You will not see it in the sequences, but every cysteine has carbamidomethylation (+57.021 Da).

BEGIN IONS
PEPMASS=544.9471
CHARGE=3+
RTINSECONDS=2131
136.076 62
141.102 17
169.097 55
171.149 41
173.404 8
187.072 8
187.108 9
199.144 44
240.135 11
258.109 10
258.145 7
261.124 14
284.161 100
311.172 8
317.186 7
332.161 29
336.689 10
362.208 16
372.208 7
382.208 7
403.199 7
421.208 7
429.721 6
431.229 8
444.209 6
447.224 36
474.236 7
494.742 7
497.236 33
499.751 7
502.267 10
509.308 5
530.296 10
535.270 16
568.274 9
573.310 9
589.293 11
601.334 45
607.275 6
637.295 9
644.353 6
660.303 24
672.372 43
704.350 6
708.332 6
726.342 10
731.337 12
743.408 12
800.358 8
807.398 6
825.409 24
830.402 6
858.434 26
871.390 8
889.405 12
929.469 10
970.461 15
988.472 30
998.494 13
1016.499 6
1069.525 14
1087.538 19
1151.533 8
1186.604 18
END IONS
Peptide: VVYPAAAADASAVYPAP
How sure: 0.99
Chemical formula: C76H113N17O23
Calculated mass: 1631.8195 Da
Share of listed intensity explained: 69%
Cleavages seen: 13 of 16
Neutral mass: 1631.819 Da
Residues the ladder does not order: P4-A5, A16-P17
Matched peaks:
m/z 136.076: imm(Y)
m/z 169.097: y_2-H2O
m/z 171.149: a_2
m/z 187.072: internal AD
m/z 187.108: y_2
m/z 199.144: b_2
m/z 240.135: internal PAA
m/z 258.109: internal AAD
m/z 258.145: internal SAV
m/z 261.124: internal YP
m/z 284.161: y_3
m/z 311.172: internal PAAA
m/z 332.161: internal YPA
m/z 362.208: b_3
m/z 382.208: internal PAAAA
m/z 403.199: internal YPAA
m/z 421.208: internal SAVY
m/z 431.229: internal VYPA
m/z 447.224: y_4
m/z 497.236: internal PAAAAD
m/z 530.296: b_5
m/z 601.334: b_6
m/z 672.372: b_7
m/z 704.350: y_7
m/z 743.408: b_8
m/z 858.434: b_9
m/z 929.469: b_10
m/z 998.494: b_11-H2O
m/z 1016.499: b_11
m/z 1069.525: b_12-H2O
m/z 1087.538: b_12
m/z 1186.604: b_13

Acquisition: The biological source of the sample is Ferrimicrobium acidiphilum DSM 19497. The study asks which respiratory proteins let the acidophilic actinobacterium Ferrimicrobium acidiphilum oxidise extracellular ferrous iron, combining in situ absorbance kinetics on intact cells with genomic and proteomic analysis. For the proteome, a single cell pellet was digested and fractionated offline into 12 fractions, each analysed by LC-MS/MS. Sample details: strain: DSM 19497; material: cells. Digest: trypsin. Measured on Orbitrap Fusion (HCD).